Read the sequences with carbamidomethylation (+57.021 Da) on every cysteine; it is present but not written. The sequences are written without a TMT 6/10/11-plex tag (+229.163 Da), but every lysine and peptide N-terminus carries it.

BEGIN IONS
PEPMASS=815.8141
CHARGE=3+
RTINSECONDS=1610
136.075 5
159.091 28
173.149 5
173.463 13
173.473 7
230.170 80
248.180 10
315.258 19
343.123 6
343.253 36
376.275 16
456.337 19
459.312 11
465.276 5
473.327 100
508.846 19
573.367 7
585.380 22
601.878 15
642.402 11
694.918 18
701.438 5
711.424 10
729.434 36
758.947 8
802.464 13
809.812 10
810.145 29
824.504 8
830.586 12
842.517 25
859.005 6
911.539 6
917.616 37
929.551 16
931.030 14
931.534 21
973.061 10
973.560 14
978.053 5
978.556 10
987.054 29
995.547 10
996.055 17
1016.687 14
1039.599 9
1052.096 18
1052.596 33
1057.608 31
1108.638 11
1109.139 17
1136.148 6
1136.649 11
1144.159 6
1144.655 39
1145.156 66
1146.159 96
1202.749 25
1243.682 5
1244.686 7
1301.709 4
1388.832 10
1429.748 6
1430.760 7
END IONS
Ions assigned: 376.275 y1 +K, 473.327 y2 +P, 830.586 y3 +K, 917.616 y4 +S, 459.312 y4²⁺, 1016.687 y5 +V, 508.846 y5²⁺, 573.367 y6²⁺ +E, 1202.749 y7 +G, 601.878 y7²⁺, 1388.832 y8 +W, 694.918 y8²⁺, 758.947 y9²⁺ +Q, 802.464 y10²⁺ +S, 859.005 y11²⁺ +I, 931.030 y13²⁺ +GS, 995.547 y14²⁺ +E, 1052.096 y15²⁺ +L, 343.253 b1 +I, 456.337 b2 +L, 585.380 b3 +E, 642.402 b4 +G, 729.434 b5 +S, 842.517 b6 +I, 929.551 b7 +S, 1057.608 b8 +Q, 1243.682 b9 +W, 1429.748 b11 +GE, 987.054 b14²⁺ +VSK, 711.424 b5-H2O, 824.504 b6-H2O, 911.539 b7-H2O, 1039.599 b8-H2O, 978.053 b14-H2O²⁺, 315.258 a1, 701.438 a5, 809.812 precursor-H2O³⁺, 810.145 precursor-NH3³⁺, 159.091 Imm-W, 230.170 tag ion, 931.534 y13²⁺ M+1, 978.556 b14-H2O²⁺ M+1, 996.055 y14²⁺ M+1, 1052.596 y15²⁺ M+1, 1244.686 b9 M+1, 1430.760 b11 M+1
Sequence: ILEGSISQWGEVSKPK [99%]
Modifications: only the fixed ones
Elemental formula: C103[13C]12H188N23[15N]3O31
Calculated mass: 2444.4247 Da
Precursor mass error: -1.7 ppm
Bond coverage: 15 of 15
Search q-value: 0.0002
Organism: Chaetomium thermophilum
Neutral mass: 2444.420 Da
Stretches of unproven order: none

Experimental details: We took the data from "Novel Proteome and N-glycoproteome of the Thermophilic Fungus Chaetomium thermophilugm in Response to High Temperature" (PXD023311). Source species: Thermochaetoides thermophila. Conditions of this sample: strain: CGMCC 3.17990; material: mycelium; medium: CCM medium; time: 3 days growth; temperature: 30, 50 and 55 °C mixed in one TMT set; fraction: 15. For digestion, trypsin was used. Fragmentation was carried out by HCD, with Q Exactive Plus as the instrument.